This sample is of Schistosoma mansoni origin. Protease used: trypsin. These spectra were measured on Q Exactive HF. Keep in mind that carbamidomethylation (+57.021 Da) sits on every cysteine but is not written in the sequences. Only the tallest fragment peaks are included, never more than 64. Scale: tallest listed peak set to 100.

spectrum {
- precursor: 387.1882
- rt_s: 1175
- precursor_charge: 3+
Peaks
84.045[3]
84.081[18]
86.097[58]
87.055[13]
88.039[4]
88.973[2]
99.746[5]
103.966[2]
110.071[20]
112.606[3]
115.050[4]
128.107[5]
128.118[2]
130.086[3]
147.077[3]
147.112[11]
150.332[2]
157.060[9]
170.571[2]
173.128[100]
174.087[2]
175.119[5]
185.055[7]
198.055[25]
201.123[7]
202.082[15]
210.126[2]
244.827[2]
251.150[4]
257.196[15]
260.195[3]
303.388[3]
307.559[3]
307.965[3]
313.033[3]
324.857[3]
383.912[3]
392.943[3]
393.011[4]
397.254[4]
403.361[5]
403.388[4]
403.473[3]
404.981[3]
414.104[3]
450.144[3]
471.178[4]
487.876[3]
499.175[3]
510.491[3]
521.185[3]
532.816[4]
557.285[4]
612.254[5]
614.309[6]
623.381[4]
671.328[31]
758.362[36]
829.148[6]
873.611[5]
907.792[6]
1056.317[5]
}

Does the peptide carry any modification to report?
The answer is no.

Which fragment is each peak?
[(147.112, "y1 +K"), (260.195, "y2 +L"), (397.254, "y3 +H"), (557.285, "y4 +C"), (614.309, "y5 +G"), (671.328, "y6 +G"), (758.362, "y7 +S"), (201.123, "b2 +SL"), (130.086, "y1-NH3"), (173.128, "a2"), (115.050, "int. GG"), (174.087, "int. SN-CO"), (202.082, "int. SN"), (251.150, "int. HL"), (84.081, "immonium K-NH3"), (86.097, "immonium L/I"), (87.055, "immonium N"), (110.071, "immonium H")]

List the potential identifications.
* SLSNSGGCHLK [99%]

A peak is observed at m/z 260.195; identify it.
Peak at m/z 260.195, assigned y2: the last 2 residues (LK), charge 1+.